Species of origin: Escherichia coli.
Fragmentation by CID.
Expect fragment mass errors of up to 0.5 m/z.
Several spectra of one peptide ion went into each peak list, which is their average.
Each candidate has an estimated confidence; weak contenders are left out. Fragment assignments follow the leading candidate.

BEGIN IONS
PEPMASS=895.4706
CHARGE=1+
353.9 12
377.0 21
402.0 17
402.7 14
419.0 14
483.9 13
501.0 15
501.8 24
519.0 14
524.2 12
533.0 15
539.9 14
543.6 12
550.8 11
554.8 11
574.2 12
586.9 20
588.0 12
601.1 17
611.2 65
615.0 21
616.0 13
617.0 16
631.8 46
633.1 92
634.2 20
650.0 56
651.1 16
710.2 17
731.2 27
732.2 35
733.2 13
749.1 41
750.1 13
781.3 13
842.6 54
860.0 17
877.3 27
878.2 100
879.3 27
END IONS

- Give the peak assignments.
  - y3, 377.0
- y4, 524.2
- y5, 611.2
- y6, 710.2
- y7, 781.3
- b5, 519.0
- b6, 650.0
- b7, 749.1
- b4-18, 353.9
- b5-18, 501.0
- b6-17, 633.1
- b7-18, 731.2
- b7-17, 732.2
- prec-18, 877.3
- prec-17, 878.2
- b6-17+i, 634.2
- b6+i, 651.1
- b7-17+i, 733.2
- b7+i, 750.1

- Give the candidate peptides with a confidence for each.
  NAVSFMVK (0.99)